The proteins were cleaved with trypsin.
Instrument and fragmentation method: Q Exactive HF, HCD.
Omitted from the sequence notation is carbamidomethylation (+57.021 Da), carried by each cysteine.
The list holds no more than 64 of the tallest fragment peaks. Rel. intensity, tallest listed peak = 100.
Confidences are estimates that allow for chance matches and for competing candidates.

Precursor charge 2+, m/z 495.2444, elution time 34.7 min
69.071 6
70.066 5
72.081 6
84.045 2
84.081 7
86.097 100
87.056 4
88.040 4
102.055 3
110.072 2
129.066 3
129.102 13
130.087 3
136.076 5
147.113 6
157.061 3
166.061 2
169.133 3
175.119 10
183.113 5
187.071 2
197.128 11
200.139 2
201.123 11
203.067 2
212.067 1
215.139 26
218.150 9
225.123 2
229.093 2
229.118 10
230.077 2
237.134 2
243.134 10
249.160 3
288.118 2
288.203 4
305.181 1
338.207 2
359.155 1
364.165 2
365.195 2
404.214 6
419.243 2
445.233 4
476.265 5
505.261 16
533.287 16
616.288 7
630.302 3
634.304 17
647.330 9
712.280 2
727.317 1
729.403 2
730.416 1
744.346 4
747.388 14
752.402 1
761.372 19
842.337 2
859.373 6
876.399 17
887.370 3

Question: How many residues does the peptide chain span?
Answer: It has 9 residues.

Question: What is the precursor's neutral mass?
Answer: First m/z − 1.00728, then × 2: 988.474 Da.

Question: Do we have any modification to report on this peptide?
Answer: None.

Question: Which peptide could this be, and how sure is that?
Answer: IDNNGGMIR (confidence 0.99)

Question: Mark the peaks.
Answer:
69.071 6 ?
70.066 5 ?
72.081 6 ?
84.045 2 ?
84.081 7 ?
86.097 100 L/I immonium
87.056 4 N immonium
88.040 4 D immonium
102.055 3 ?
110.072 2 ?
129.066 3 ?
129.102 13 ?
130.087 3 ?
136.076 5 ?
147.113 6 ?
157.061 3 ?
166.061 2 ?
169.133 3 ?
175.119 10 y1
183.113 5 ?
187.071 2 ?
197.128 11 ?
200.139 2 ?
201.123 11 a2
203.067 2 ?
212.067 1 ?
215.139 26 ?
218.150 9 ?
225.123 2 ?
229.093 2 NN internal
229.118 10 b2
230.077 2 DN internal
237.134 2 ?
243.134 10 ?
249.160 3 ?
288.118 2 ?
288.203 4 y2
305.181 1 ?
338.207 2 ?
359.155 1 ?
364.165 2 ?
365.195 2 ?
404.214 6 ?
419.243 2 y3
445.233 4 ?
476.265 5 y4
505.261 16 ?
533.287 16 y5
616.288 7 ?
630.302 3 y6-NH3
634.304 17 ?
647.330 9 y6
712.280 2 ?
727.317 1 ?
729.403 2 ?
730.416 1 ?
744.346 4 y7-NH3
747.388 14 ?
752.402 1 ?
761.372 19 y7
842.337 2 ?
859.373 6 y8-NH3
876.399 17 y8
887.370 3 ?

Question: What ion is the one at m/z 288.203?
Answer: Identity of m/z 288.203: y2 - the last 2 residues (IR), charge 1+.

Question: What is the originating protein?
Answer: Ppic-type ppiase domain protein (PBR_2816, D8DZV5), residues 121 to 129.